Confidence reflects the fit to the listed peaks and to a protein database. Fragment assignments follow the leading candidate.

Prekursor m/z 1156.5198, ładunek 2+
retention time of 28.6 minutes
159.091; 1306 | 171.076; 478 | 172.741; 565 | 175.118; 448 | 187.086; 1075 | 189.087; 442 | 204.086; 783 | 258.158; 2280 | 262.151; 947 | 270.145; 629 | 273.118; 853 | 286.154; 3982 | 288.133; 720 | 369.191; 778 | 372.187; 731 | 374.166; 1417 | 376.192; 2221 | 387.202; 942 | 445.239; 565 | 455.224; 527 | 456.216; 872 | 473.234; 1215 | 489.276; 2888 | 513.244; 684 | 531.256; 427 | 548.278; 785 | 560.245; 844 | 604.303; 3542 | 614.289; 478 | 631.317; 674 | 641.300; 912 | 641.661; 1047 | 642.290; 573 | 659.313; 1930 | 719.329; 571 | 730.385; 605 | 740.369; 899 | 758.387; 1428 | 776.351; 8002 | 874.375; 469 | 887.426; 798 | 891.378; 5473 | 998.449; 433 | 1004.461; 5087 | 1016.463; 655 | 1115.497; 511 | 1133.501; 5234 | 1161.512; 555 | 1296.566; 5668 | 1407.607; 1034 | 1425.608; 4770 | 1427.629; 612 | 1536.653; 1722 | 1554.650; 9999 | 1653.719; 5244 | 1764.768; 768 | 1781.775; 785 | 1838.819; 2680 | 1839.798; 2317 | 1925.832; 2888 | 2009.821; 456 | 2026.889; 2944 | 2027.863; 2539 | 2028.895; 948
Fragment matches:
175.118	y(1) +R
262.151	y(2) +S
376.192	y(3) +N
489.276	y(4) +I
604.303	y(5) +D
719.329	y(6) +D
776.351	y(7) +G
891.378	y(8) +D
1004.461	y(9) +L
1133.501	y(10) +E
1296.566	y(11) +Y
1425.608	y(12) +E
1554.650	y(13) +E
1653.719	y(14) +V
1781.775	y(15) +Q
1925.832	y(17) +SG
2026.889	y(18) +T
286.154	b(2) +VW
387.202	b(3) +T
531.256	b(5) +SG
659.313	b(6) +Q
758.387	b(7) +V
887.426	b(8) +E
1016.463	b(9) +E
1115.497	y(10)-H2O
1407.607	y(12)-H2O
1536.653	y(13)-H2O
369.191	b(3)-H2O
513.244	b(5)-H2O
641.300	b(6)-H2O
642.290	b(6)-NH3
740.369	b(7)-H2O
998.449	b(9)-H2O
1161.512	b(10)-H2O
258.158	a(2)
631.317	a(6)
730.385	a(7)
171.076	internal TS-H2O
189.087	internal TS
273.118	internal SGQ
288.133	internal WT
372.187	internal SGQV
374.166	internal TSGQ
159.091	imm. W
ID: VWTSGQVEEYELDGDDINSR [secure]
Modifications: none; Error: +0.4 ppm; Share of listed intensity explained: 82%; Backbone bonds with an ion: 17 of 19; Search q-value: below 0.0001; Protein: Aquaporin-1 (AQP1, Q9N2J4); Observed mass: 2311.025 Da; Residues whose order the peaks leave open: V1-W2, S4-G5

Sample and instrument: Sample origin: Canis lupus lupus. The sample: material: periodontal ligament stem cells. The protein sample was treated with trypsin for digestion. Source instrument: Q Exactive.